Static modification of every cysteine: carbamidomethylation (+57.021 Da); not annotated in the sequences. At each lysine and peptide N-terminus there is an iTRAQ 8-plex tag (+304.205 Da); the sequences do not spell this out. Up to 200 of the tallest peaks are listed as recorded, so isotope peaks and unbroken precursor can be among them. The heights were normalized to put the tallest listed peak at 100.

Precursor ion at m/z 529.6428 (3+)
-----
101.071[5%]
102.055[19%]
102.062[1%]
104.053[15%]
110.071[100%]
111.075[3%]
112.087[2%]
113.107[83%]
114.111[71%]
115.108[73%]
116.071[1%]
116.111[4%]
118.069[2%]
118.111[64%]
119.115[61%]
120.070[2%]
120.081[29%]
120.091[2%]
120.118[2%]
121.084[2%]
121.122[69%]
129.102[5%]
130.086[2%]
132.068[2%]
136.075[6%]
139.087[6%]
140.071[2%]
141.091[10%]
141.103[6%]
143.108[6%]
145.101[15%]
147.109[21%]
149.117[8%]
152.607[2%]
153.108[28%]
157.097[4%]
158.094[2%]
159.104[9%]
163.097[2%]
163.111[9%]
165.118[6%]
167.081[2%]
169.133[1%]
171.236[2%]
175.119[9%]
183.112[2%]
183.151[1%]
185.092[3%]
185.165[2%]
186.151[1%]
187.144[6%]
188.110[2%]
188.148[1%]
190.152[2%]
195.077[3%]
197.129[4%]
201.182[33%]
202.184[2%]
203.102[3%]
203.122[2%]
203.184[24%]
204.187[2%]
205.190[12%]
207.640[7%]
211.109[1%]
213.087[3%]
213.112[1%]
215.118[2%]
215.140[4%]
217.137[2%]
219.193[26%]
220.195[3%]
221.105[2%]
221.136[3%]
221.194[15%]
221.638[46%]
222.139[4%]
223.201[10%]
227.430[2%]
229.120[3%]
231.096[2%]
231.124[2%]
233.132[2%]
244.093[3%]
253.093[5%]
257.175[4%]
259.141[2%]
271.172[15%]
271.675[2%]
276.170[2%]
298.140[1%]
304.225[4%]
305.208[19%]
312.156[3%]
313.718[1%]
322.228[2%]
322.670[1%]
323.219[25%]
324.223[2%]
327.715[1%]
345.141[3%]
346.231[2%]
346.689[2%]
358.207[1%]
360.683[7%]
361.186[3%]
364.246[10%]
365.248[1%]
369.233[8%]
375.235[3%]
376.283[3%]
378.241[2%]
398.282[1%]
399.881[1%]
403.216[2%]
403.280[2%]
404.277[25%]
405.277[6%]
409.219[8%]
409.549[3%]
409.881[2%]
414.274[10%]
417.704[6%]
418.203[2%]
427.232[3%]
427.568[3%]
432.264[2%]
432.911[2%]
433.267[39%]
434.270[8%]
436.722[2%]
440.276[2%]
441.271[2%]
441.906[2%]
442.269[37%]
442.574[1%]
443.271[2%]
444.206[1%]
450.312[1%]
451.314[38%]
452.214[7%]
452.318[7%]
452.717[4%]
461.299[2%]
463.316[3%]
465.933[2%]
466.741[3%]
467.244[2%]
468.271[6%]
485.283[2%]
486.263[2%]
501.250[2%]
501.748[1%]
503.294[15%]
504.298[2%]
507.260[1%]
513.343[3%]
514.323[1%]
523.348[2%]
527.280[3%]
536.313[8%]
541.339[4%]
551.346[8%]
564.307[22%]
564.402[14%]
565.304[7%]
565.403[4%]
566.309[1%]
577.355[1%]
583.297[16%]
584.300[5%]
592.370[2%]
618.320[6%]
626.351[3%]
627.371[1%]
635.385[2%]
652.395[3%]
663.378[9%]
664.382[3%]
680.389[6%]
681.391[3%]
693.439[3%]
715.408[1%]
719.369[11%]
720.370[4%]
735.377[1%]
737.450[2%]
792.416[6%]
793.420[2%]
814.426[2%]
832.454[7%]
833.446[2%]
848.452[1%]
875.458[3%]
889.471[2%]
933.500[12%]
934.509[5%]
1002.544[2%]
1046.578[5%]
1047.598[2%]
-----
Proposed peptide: HVLTLTDQVTR
Confidence in the match: 0.99
Mods: only the fixed ones
Chemical formula: C62[13C]7H119N20[15N]O21
Error: -1.8 ppm
Matched intensity: 47%
Residues whose order the peaks leave open: none
Fragment assignments: Imm-Q = 101.07; Imm-H = 110.07; Imm-H isotope = 111.08; Imm-R-NH3 = 112.09; reporter ion = 113.11; reporter ion = 114.11; reporter ion = 115.11; reporter ion = 116.11; reporter ion = 118.11; reporter ion = 119.12; reporter ion = 120.12; reporter ion = 121.12; y1-NH3 = 158.09; y1 = 175.12; b1++ = 221.64; b1++ isotope = 222.14; y2-NH3 = 259.14; b2++ = 271.17; b2++ isotope = 271.68; y2 = 276.17; b3++ = 327.72; internal TDQ = 345.14; y3-NH3 = 358.21; b4-H2O++ = 369.23; y3 = 375.24; b4++ = 378.24; a1 = 414.27; b1 = 442.27; b1 isotope = 443.27; internal TDQV = 444.21; y4-H2O = 485.28; y4-NH3 = 486.26; y4 = 503.29; y4 isotope = 504.30; a2 = 513.34; b2 = 541.34; y5 = 618.32; y6 = 719.37; y6 isotope = 720.37; y7 = 832.45; y8 = 933.50; y8 isotope = 934.51; y9 = 1046.58

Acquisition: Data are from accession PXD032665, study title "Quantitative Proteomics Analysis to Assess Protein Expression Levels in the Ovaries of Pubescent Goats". Sampled organism(s): Capra hircus. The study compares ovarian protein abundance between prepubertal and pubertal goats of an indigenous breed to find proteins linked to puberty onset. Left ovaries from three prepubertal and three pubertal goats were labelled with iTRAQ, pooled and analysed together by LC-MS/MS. Sample details: strain: Anhui white goat; material: ovary; itraq mix: prepubertal and pubertal ovaries. Proteolysis: trypsin. Instrument of acquisition: Q Exactive HF.